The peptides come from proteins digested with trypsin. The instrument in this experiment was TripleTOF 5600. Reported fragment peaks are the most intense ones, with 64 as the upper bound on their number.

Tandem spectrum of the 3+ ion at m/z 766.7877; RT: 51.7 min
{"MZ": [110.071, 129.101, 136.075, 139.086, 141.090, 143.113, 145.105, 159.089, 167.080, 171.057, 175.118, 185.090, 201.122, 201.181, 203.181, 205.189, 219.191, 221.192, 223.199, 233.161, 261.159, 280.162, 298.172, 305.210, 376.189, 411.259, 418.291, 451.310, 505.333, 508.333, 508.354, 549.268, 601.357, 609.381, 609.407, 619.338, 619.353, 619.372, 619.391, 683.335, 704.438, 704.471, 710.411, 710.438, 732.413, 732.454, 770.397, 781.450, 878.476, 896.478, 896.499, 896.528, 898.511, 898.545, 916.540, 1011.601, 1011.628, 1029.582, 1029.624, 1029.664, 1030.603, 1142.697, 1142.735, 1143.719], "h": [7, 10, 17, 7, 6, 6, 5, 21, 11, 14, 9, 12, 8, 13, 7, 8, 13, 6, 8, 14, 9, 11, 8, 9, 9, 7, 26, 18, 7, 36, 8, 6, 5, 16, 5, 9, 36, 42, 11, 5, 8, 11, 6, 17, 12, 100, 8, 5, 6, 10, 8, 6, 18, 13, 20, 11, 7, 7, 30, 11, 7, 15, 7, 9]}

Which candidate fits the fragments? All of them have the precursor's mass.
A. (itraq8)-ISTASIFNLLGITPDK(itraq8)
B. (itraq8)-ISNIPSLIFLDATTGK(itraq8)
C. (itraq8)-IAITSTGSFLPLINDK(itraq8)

Select B ((itraq8)-ISNIPSLIFLDATTGK(itraq8)). Matched b and y ions by option: 3 for A, 12 for B and 2 for C.

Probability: 99%
Annotated peaks: internal SL 201.122 | internal IF 261.159 | intact tag 305.210 | internal FLD 376.189 | internal IPSL 411.259 | b1 418.291 | y1 451.310 | b2 505.333 | y2 508.333 | b3-H2O 601.357 | y3 609.381 | b3 619.372 | y4 710.438 | b4 732.454 | y6-H2O 878.476 | y6 896.499 | b6-H2O 898.545 | b6 916.540 | b7-H2O 1011.601 | b7 1029.624 | b8 1142.697